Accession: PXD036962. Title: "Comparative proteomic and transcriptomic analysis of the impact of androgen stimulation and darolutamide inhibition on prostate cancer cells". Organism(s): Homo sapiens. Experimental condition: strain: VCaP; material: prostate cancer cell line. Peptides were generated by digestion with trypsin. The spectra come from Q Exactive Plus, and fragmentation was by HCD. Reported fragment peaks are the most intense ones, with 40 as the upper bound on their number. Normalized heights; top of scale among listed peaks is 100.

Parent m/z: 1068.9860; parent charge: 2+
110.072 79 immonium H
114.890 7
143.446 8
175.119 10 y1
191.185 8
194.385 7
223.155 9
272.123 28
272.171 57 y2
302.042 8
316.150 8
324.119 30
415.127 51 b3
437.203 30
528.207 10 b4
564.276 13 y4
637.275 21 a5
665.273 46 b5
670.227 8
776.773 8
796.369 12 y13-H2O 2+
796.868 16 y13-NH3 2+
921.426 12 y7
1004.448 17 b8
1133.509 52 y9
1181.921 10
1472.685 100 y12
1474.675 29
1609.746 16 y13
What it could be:
1. (fo)-EPC(cam)LHPLEPDEVEYEPR (prob. 90%)
PTMs: formylation on the N-terminus and carbamidomethylation on C3; Chemical formula: C93H137N23O33S; Calculated monoisotopic mass: 2135.9470 Da; Intensity explained: 72%; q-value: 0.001; From protein: Leucyl-cystinyl aminopeptidase (LNPEP, Q9UIQ6); Protein positions: 33-49; Measured neutral mass: 2135.957 Da; Order not fixed by the main ion series: E1-C3, P6-E8, P9-D10, E11-E13, Y14-E15